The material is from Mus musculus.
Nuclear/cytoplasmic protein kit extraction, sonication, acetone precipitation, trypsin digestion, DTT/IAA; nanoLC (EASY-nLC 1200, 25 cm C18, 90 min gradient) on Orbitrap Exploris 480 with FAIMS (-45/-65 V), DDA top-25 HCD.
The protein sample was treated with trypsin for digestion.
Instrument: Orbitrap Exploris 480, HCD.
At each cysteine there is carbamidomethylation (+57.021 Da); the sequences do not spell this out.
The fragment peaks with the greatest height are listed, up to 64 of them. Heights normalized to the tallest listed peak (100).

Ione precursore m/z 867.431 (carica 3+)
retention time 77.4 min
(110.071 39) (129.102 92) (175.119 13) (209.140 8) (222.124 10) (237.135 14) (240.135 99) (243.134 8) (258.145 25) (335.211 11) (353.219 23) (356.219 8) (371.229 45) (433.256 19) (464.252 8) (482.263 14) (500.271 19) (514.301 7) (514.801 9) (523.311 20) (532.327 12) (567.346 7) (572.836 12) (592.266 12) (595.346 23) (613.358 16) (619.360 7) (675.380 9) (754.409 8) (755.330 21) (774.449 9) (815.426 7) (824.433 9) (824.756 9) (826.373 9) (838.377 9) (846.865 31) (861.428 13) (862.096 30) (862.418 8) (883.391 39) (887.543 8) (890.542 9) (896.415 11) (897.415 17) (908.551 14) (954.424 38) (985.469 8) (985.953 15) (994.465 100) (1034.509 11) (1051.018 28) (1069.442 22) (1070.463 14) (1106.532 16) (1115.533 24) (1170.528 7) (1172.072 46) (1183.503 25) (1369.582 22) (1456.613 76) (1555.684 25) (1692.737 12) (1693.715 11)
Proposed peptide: EKLELPVVHVSWNDAGAYCAWR [very high]
PTMs: only the fixed ones; Chemical formula: C118H174N32O33S; Calculated monoisotopic mass: 2599.2642 Da; Backbone bonds with an ion: 17 of 21; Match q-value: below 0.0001; Neutral mass: 2599.271 Da; Stretches of unproven order: E1-K2, P6-V7, C19-W21
Peak identities: 994.465 [y17++] | 240.135 [b2-H2O] | 1456.613 [y12] | 1172.072 [y20++] | 371.229 [b3] | 883.391 [y7] | 110.071 [imm. H] | 954.424 [y8] | 846.865 [y14++] | 1051.018 [y18++] | 1183.503 [y10] | 1555.684 [y13] | 258.145 [b2] | 1115.533 [y19++] | 353.219 [b3-H2O] | 595.346 [b5-H2O] | 1069.442 [y9] | 1369.582 [y11] | 755.330 [y5] | 523.311 [b9++] | 500.271 [b4] | 433.256 [int(PVVH)] | 613.358 [b5] | 1106.532 [y19-H2O++] | 985.953 [y17-NH3++] | 482.263 [b4-H2O] | 237.135 [int(VH)] | 908.551 [b8] | 861.428 [precursor-H2O+++] | 175.119 [y1] | 592.266 [y4] | 572.836 [b10++] | 1692.737 [y14] | 532.327 [int(PVVHV)] | 896.415 [y15++] | 890.542 [b8-H2O] | 514.801 [b9-NH3++] | 826.373 [y6] | 243.134 [int(LE)] | 356.219 [int(LEL)] | 209.140 [int(VH-CO)] | 985.469 [y17-H2O++] | 514.301 [b9-H2O++] | 815.426 [b14-NH3++] | 619.360 [int(PVVHVS)]